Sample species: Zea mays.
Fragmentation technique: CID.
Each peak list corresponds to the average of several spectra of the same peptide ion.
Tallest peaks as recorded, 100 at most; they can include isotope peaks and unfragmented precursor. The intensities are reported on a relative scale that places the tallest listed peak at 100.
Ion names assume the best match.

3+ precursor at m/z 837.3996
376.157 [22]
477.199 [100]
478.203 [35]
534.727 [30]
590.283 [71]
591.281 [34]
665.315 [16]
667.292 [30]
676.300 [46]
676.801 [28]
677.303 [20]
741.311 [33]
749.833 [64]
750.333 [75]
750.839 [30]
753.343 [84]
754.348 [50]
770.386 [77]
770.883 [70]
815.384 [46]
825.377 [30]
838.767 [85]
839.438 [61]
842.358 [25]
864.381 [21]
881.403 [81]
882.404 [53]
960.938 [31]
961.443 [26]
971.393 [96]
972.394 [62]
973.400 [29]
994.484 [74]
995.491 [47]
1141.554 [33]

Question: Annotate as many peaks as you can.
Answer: [(477.199, "y4"), (971.393, "b8"), (753.343, "y6"), (881.403, "y7"), (770.386, "y13^2"), (750.333, "b13-NH3^2"), (994.484, "y8"), (590.283, "y5"), (770.883, "y13^2+i"), (749.833, "b13-H2O^2"), (972.394, "b8+i"), (882.404, "y7+i"), (754.348, "y6+i"), (995.491, "y8+i"), (676.300, "b12-H2O^2"), (815.384, "b14^2"), (478.203, "y4+i"), (591.281, "y5+i"), (1141.554, "y9"), (741.311, "b6"), (960.938, "b16^2"), (750.839, "b13-NH3^2+i"), (534.727, "b9^2"), (973.400, "b8+2i"), (676.801, "b12-H2O^2+i"), (961.443, "b16^2+i"), (842.358, "b7"), (376.157, "y3"), (864.381, "y7-NH3"), (677.303, "b12-H2O^2+2i"), (665.315, "y11^2")]

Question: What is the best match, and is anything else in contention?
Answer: HMLC(+57.02)QATEPLSTFLQYITYGH, probability 99%

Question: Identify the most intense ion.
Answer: The peak at m/z 477.199 is assigned to y4, which represents the last 4 residues (TYGH), charge 1+.